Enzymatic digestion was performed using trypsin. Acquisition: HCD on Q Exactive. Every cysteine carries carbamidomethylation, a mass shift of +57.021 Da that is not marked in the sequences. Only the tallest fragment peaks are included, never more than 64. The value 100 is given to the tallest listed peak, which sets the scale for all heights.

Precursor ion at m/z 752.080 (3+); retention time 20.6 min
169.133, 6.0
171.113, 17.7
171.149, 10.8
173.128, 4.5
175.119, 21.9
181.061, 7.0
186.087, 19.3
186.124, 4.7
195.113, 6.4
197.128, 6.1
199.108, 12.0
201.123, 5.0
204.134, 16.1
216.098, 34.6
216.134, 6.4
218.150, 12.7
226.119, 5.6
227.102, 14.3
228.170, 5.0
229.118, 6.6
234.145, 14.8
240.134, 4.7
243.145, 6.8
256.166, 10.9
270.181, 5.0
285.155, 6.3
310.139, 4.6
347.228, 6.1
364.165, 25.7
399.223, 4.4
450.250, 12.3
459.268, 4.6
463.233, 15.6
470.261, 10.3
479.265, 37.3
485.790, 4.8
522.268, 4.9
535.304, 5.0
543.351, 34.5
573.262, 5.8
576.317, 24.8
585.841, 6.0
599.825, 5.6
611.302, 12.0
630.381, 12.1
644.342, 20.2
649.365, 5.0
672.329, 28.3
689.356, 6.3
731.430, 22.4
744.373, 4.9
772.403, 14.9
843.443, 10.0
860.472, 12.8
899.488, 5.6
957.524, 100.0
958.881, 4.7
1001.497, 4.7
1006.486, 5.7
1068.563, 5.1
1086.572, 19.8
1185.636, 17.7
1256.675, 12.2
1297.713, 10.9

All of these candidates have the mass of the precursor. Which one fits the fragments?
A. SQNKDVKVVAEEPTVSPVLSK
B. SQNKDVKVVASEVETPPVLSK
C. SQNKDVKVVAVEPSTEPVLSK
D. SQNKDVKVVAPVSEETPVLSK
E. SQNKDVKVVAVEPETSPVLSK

Answer: E
How many b and y ions does each candidate match? 13 for A, 11 for B, 17 for C, 11 for D and 19 for E.

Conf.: 99%
Identified fragments: int PV-CO at 169.13, int VA at 171.11, int LS-CO at 173.13, int PV at 197.13, int EP-CO at 199.11, int LS at 201.12, b2 at 216.10, y2-H2O at 216.13, int EP at 227.10, int VK at 228.17, int VE at 229.12, y2 at 234.15, int NK at 243.15, int VVA at 270.18, y3 at 347.23, int VAVE at 399.22, b8²⁺ at 450.25, y9-H2O²⁺ at 470.26, y9²⁺ at 479.27, b10²⁺ at 535.30, y5 at 543.35, b5 at 573.26, b11-NH3²⁺ at 576.32, int PETSPV at 611.30, y6 at 630.38, b12²⁺ at 649.37, b6 at 672.33, y7 at 731.43, y8-NH3 at 843.44, y8 at 860.47, b8 at 899.49, y9 at 957.52, y10-H2O at 1068.56, y10 at 1086.57, y11 at 1185.64, y12 at 1256.68, b12 at 1297.71